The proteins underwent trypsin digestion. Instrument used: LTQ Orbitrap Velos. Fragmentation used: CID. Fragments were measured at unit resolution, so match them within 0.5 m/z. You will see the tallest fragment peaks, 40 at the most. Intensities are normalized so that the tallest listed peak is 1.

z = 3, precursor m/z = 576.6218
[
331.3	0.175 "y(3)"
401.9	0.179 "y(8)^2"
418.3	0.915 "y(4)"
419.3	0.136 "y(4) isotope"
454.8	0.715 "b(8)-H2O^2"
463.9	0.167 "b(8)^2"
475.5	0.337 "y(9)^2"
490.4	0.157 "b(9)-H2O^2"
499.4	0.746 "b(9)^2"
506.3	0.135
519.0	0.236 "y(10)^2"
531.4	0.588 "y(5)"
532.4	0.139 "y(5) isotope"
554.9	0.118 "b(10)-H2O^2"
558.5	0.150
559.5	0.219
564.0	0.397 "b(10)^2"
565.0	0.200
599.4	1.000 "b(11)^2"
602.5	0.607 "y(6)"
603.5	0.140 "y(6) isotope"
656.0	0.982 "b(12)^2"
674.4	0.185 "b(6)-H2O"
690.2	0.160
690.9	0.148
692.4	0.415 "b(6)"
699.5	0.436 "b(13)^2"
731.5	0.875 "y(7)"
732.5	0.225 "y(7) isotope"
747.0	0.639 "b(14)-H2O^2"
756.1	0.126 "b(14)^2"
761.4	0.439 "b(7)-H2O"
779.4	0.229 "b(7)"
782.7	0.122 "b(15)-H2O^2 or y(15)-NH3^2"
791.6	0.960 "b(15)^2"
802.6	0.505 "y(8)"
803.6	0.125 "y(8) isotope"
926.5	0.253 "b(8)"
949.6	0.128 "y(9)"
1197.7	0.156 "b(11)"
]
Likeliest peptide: M[Oxidation]SQESLSFAEALSLAK
Reliability: 99%
Mods: oxidation on M1 | Molecular formula: C74H122N18O27S | Intensity explained: 93% | Bond coverage: 10 of 15 | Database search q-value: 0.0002 | Neutral mass: 1726.844 Da